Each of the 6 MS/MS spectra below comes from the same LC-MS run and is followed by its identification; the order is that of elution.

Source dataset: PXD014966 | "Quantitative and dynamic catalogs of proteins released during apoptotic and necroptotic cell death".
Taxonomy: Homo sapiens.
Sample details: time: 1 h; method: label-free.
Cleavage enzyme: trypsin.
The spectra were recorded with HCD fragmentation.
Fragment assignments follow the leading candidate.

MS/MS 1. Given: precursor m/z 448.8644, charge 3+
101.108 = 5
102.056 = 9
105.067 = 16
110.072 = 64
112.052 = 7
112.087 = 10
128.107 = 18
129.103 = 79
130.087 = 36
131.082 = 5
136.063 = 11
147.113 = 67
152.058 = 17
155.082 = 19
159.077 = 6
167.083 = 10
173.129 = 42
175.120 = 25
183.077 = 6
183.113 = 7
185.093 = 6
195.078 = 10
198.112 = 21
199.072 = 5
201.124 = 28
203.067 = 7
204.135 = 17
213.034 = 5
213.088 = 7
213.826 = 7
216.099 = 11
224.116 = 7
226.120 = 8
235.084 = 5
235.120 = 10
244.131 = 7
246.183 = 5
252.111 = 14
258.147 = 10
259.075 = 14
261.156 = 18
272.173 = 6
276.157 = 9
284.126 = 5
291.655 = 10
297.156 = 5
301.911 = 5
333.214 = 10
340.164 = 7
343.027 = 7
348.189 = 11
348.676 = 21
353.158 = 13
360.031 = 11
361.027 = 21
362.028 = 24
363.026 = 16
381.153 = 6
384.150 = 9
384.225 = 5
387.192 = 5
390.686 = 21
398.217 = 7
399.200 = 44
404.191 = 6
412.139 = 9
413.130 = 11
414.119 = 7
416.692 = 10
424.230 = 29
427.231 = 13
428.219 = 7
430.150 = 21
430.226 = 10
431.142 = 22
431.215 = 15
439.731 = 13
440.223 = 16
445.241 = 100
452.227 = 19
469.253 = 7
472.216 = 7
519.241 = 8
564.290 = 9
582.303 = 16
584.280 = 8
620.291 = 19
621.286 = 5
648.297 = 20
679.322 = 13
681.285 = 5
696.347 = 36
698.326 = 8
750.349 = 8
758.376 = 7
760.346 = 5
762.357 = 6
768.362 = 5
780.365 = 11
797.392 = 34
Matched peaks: 147.113 (y1 +K), 261.156 (y2 +N), 131.082 (y2 2+), 398.217 (y3 +H), 469.253 (y4 +A), 584.280 (y5 +D), 698.326 (y6 +N), 472.216 (y9 2+ +TGS), 129.103 (y1-H2O), 130.087 (y1-NH3), 244.131 (y2-NH3), 452.227 (y4-NH3), 183.077 (b2-NH3), 384.150 (b4-H2O), 101.108 (immonium K), 110.072 (immonium H)
Likeliest peptide: QASDTGSNDAHNK
Assignment confidence: 99%
Calculated mass: 1343.5702 Da
Order taken from the database: Q1-D4, T5-S7
Probably co-isolated: VTNHPSNK (2+, m/z 448.73): 201.124 (b2), 348.189 (y3), 445.241 (y4), 582.303 (y5), 696.347 (y6), 797.392 (y7)

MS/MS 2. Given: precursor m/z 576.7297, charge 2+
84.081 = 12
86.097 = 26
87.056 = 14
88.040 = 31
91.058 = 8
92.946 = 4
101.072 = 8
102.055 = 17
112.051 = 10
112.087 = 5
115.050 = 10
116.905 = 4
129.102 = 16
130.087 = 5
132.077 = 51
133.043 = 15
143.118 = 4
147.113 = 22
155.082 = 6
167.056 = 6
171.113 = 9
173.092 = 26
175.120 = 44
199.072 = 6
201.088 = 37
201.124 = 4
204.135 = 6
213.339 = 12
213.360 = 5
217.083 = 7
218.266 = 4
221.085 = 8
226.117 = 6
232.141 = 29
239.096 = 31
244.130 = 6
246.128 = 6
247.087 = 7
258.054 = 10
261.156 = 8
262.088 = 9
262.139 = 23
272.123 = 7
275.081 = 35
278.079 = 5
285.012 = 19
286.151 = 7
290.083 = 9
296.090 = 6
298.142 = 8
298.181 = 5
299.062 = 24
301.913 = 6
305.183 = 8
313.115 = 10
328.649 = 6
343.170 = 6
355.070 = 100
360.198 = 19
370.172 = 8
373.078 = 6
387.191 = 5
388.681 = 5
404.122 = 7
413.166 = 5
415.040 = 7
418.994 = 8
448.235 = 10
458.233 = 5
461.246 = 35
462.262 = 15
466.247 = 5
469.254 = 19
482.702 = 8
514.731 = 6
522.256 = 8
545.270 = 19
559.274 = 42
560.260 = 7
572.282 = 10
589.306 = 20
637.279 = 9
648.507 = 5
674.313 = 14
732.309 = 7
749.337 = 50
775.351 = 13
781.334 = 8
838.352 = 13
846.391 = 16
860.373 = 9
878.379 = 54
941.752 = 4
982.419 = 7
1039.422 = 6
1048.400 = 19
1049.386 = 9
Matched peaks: 175.120 (y1 +R), 232.141 (y2 +G), 360.198 (y3 +Q), 461.246 (y4 +T), 589.306 (y5 +Q), 749.337 (y6 +C(cam)), 878.379 (y7 +E), 275.081 (b2 +NC(cam)), 404.122 (b3 +E), 343.170 (y3-NH3), 572.282 (y5-NH3), 286.151 (y5-H2O 2+), 732.309 (y6-NH3), 860.373 (y7-H2O), 258.054 (b2-NH3), 87.056 (a1), 247.087 (a2), 101.072 (immonium Q), 102.055 (immonium E), 112.087 (immonium R-NH3), 133.043 (immonium C(cam))
Likeliest peptide: NC(cam)EC(cam)QTQGR
Assignment confidence: 99%
Calculated mass: 1151.4448 Da
Order taken from the database: N1-C2

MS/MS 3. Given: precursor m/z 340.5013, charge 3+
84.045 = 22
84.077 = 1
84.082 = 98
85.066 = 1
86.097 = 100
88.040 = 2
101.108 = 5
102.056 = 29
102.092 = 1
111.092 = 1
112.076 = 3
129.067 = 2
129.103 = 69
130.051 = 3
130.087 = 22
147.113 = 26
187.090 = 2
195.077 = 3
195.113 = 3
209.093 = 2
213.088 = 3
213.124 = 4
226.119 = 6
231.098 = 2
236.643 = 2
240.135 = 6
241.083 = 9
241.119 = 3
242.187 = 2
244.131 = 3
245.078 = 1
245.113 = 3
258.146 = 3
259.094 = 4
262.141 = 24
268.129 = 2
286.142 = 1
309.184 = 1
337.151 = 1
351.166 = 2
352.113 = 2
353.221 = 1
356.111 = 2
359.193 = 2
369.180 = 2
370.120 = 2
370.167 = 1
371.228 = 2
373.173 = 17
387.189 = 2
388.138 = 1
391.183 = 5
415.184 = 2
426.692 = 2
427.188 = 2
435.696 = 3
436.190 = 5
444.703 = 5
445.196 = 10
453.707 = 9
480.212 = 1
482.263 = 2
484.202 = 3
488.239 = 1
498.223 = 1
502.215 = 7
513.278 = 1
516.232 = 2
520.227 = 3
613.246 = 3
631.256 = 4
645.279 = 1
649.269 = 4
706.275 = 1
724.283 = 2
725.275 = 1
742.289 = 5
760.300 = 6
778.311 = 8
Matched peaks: 147.113 (y1 +K), 262.141 (y2 +D), 391.183 (y3 +E), 520.227 (y4 +E), 649.269 (y5 +E), 778.311 (y6 +E), 453.707 (y7 2+ +K), 242.187 (b2 +LK), 371.228 (b3 +E), 129.103 (y1-H2O), 130.087 (y1-NH3), 244.131 (y2-H2O), 245.113 (y2-NH3), 373.173 (y3-H2O), 187.090 (y3-H2O 2+), 502.215 (y4-H2O), 631.256 (y5-H2O), 760.300 (y6-H2O), 444.703 (y7-H2O 2+), 445.196 (y7-NH3 2+), 353.221 (b3-H2O), 482.263 (b4-H2O), 231.098 (internal EE-CO), 240.135 (internal KE-H2O), 241.083 (internal EE-H2O), 245.078 (internal ED), 258.146 (internal KE), 259.094 (internal EE), 369.180 (internal KEE-H2O), 387.189 (internal KEE), 388.138 (internal EEE), 516.232 (internal KEEE), 84.045 (immonium E-H2O), 84.082 (immonium K-NH3), 86.097 (immonium L/I), 88.040 (immonium D), 101.108 (immonium K), 102.056 (immonium E)
Likeliest peptide: LKEEEEDK
Assignment confidence: 99%
Calculated mass: 1018.4819 Da
Order taken from the database: none

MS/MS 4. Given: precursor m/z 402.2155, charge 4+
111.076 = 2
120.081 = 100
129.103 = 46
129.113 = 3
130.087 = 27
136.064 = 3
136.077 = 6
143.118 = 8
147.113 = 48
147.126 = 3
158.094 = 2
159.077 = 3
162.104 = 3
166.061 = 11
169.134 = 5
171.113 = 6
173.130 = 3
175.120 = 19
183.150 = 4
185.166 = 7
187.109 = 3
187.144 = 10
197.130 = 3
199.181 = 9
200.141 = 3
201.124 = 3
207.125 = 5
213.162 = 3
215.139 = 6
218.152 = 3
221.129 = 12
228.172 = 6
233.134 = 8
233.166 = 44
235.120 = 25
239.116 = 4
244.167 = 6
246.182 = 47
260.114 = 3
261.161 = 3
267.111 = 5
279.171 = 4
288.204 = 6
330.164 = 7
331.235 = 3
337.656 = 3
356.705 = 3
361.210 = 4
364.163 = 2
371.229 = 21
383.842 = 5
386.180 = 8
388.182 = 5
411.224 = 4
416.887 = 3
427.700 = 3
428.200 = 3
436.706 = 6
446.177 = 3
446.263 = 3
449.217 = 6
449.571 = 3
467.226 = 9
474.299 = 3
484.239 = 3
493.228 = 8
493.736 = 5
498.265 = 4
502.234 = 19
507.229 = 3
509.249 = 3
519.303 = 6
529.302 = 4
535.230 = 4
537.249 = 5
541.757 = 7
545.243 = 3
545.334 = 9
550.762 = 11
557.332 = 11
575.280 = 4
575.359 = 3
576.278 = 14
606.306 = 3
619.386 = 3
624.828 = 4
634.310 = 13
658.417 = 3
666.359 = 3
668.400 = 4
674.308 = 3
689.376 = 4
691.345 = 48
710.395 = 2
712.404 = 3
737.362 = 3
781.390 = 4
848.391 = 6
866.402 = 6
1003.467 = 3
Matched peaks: 147.113 (y1 +K), 246.182 (y2 +V), 361.210 (y3 +D), 474.299 (y4 +I), 712.404 (y6 +HT), 356.705 (y6 2+), 624.828 (y11 2+), 416.887 (y11 3+), 261.161 (b2 +FI), 129.103 (y1-H2O), 130.087 (y1-NH3), 228.172 (y2-H2O), 557.332 (y5-H2O), 279.171 (y5-H2O 2+), 606.306 (b5-H2O), 233.166 (a2), 364.163 (internal PHE), 467.226 (internal HTID), 535.230 (internal PHENG), 120.081 (immonium F)
Likeliest peptide: FIPHENGVHTIDVK
Assignment confidence: 99%
Calculated mass: 1604.8311 Da
Order taken from the database: F1-I2, H4-V8, H9-T10

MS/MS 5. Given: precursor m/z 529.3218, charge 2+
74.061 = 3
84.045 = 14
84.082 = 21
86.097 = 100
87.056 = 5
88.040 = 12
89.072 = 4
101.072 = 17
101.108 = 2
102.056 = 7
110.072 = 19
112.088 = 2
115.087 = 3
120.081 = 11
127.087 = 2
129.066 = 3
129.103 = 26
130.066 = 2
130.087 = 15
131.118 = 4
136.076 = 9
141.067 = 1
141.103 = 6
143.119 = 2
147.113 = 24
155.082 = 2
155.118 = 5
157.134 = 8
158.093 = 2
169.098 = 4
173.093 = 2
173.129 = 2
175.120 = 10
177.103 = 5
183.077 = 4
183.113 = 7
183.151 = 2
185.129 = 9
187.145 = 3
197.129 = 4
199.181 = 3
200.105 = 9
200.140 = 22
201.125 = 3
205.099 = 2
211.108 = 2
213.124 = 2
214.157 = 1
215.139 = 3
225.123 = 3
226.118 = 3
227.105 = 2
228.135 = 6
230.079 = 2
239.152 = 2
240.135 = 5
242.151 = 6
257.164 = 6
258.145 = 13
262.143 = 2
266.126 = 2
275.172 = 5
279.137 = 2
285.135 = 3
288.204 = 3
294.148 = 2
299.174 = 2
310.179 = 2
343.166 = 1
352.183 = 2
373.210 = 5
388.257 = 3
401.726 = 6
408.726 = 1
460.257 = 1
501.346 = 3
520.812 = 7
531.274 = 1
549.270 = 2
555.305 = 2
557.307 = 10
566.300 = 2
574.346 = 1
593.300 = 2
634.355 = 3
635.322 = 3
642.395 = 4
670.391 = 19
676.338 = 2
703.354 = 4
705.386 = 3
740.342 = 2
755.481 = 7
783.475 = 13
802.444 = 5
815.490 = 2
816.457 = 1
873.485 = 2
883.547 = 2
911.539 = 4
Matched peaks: 147.113 (y1 +K), 275.172 (y2 +Q), 388.257 (y3 +L), 501.346 (y4 +L), 557.307 (b5), 670.391 (b6 +L), 783.475 (b7 +L), 911.539 (b8 +Q), 129.103 (y1-H2O), 130.087 (y1-NH3), 257.164 (y2-H2O), 258.145 (y2-NH3), 642.395 (a6), 755.481 (a7), 520.812 (precursor-NH3 2+), 74.061 (immonium T), 84.045 (immonium Q-NH3), 84.082 (immonium K-NH3), 86.097 (immonium L/I), 88.040 (immonium D), 101.072 (immonium Q), 101.108 (immonium K), 112.088 (immonium R-NH3)
Likeliest peptide: RDTLALLQK
Assignment confidence: 98%
Calculated mass: 1056.6291 Da
Order taken from the database: R1-A5

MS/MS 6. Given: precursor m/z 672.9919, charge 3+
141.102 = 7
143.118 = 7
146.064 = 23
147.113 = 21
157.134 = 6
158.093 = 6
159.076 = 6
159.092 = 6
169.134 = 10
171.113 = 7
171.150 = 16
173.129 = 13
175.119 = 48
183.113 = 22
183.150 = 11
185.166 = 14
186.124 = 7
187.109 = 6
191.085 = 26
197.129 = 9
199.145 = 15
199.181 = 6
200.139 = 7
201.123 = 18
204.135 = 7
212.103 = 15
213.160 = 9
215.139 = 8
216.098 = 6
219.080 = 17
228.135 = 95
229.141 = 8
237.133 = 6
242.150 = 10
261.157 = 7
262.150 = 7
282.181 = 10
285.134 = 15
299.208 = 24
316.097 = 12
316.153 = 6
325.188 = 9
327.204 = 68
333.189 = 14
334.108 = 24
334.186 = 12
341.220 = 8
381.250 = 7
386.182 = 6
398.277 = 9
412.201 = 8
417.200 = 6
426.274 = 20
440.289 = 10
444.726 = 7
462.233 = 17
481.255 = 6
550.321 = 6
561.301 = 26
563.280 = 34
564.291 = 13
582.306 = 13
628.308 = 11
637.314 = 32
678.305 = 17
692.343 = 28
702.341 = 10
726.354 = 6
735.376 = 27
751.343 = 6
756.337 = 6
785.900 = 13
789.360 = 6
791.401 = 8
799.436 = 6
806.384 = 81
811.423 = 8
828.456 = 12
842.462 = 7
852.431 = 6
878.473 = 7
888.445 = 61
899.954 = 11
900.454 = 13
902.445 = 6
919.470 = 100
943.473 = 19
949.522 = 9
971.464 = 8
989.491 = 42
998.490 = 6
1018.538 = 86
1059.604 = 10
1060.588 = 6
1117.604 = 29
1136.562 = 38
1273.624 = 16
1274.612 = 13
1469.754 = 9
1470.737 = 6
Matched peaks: 175.119 (y1 +R), 563.280 (y5), 678.305 (y6 +D), 888.445 (y8 +PL), 444.726 (y8 2+), 989.491 (y9 +T), 1136.562 (y10 +F), 1273.624 (y11 +H), 637.314 (y11 2+), 1469.754 (y13 +PV), 735.376 (y13 2+), 785.900 (y14 2+ +T), 899.954 (y16 2+ +DL), 943.473 (y17 2+ +S), 219.080 (b2 +MS), 334.108 (b3 +D), 158.093 (y1-NH3), 628.308 (y11-H2O 2+), 316.097 (b3-H2O), 726.354 (b7-H2O), 191.085 (a2), 316.153 (internal SDL), 334.186 (internal PVH), 386.182 (internal HFT), 417.200 (internal SDLT), 481.255 (internal PVHF), 582.306 (internal PVHFT), 900.454 (y16 2+ 13C)
Likeliest peptide: MSDLTPVHFTPLDSSVDR
Assignment confidence: 99%
Calculated mass: 2015.9622 Da
Order taken from the database: P6-V7, P11-L12, S14-D17